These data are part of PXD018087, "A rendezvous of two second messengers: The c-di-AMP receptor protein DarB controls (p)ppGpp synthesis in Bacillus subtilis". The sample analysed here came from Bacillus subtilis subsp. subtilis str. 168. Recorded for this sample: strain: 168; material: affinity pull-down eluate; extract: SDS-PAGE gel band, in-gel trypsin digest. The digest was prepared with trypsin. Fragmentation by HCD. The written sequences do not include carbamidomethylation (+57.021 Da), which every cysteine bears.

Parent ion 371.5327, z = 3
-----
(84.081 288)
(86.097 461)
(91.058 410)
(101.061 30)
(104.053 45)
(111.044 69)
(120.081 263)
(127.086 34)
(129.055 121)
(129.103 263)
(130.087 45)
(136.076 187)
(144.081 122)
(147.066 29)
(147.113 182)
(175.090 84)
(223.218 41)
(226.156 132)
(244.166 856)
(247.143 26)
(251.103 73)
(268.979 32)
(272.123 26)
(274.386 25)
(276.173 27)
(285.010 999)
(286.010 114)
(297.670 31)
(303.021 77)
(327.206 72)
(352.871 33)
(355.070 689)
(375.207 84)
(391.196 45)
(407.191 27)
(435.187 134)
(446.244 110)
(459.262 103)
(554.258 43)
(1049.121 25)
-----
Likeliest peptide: FKDYIAMPK
Certainty: 99%
Modified residues: none
Elemental formula: C53H81N11O13S
Monoisotopic mass: 1111.5736 Da
Bonds covered: 7 of 8
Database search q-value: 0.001
From protein: GTP pyrophosphokinase (relA, O54408)
Protein positions: 296-304
Taxon: Bacillus subtilis
Explained peaks:
immonium K-NH3 84.08
immonium L/I 86.10
immonium M 104.05
immonium F 120.08
y1-H2O 129.10
y1-NH3 130.09
immonium Y 136.08
y1 147.11
y2-H2O 226.16
y2 244.17
b2 276.17
y3 375.21
b3 391.20
internal KDY 407.19
y4 446.24
b4 554.26